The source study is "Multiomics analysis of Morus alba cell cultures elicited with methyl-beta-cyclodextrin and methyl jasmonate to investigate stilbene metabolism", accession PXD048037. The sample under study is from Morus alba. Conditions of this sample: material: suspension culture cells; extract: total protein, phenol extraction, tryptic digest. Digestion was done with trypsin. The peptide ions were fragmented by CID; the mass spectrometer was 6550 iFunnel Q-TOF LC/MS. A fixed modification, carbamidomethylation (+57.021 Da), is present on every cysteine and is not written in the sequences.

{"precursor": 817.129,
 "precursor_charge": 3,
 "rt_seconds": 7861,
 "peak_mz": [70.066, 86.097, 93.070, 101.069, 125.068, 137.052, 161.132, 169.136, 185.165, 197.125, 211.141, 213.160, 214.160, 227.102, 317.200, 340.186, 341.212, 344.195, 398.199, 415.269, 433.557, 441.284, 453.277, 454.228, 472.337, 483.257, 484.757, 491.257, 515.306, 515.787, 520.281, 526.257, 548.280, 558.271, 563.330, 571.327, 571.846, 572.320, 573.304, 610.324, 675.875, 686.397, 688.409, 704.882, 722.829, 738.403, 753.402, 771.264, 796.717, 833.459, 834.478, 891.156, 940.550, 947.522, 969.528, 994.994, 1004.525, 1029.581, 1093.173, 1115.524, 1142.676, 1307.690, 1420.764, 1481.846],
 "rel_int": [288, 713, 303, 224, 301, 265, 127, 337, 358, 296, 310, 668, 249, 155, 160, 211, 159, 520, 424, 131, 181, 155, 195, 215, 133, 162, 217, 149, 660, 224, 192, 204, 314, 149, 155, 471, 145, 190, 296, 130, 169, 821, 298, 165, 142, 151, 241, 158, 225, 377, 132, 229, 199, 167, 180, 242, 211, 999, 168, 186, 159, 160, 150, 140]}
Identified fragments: 70.066 immonium P; 86.097 immonium L/I; 185.165 a2; 211.141 int PL; 213.160 b2; 227.102 int PE; 340.186 int PLE; 344.195 b3; 398.199 int PEK(carb); 484.757 b9++; 515.306 y9++; 563.330 y10-NH3++; 571.327 b6; 571.846 y10++; 572.320 y5-NH3; 686.397 y6; 833.459 y7; 1029.581 y9; 1142.676 y10; 1307.690 b12; 1420.764 b13; 1481.846 y13
Plausible peptides: {"LVMVGAPEK(carb)PLELPVFPLLMGR": "less likely"}
Observed mass: 2448.365 Da